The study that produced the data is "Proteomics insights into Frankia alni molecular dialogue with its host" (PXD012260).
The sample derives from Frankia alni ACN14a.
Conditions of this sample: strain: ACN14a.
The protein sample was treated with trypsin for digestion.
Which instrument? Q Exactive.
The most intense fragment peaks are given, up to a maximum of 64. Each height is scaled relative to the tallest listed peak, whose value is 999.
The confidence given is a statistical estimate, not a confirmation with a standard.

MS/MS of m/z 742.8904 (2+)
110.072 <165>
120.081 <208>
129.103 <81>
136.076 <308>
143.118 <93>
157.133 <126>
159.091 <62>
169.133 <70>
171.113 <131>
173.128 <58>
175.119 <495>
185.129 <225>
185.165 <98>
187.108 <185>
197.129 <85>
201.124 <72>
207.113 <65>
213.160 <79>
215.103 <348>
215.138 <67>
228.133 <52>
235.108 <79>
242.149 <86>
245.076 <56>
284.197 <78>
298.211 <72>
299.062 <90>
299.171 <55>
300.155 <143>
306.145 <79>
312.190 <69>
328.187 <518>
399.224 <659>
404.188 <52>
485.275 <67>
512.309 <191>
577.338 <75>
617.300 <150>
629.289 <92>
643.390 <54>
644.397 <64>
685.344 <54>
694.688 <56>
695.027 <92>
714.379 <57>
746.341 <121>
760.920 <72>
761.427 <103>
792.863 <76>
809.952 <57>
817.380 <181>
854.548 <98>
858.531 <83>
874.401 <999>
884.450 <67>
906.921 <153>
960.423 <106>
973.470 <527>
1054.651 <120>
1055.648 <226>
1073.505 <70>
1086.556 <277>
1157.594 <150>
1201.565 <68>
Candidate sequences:
#1 DVLALVGAENVNDR, probability 0.99
Calculated mass: 1483.7631 Da
Mass error: +2.1 ppm
Bonds covered: 10 of 13
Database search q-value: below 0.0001
Source protein: DJ-1/PfpI domain-containing protein (FRAAL5358, Q0REW3)
Protein positions: 133-146
Taxon: Frankia alni
Precursor neutral mass: 1483.766 Da
Order taken from the database: D1-V2, N10-V11, N12-D13
Ion assignments:
* 157.13 = LA-CO internal
* 175.12 = y1
* 185.13 = LA internal
* 185.17 = VL-CO internal
* 187.11 = a2
* 213.16 = VL internal
* 215.10 = b2
* 228.13 = VGA internal
* 284.20 = VLA internal
* 298.21 = LAL internal
* 328.19 = b3
* 399.22 = b4
* 404.19 = y3
* 512.31 = b5
* 617.30 = y5
* 746.34 = y6
* 817.38 = y7
* 874.40 = y8
* 973.47 = y9
* 1086.56 = y10
* 1157.59 = y11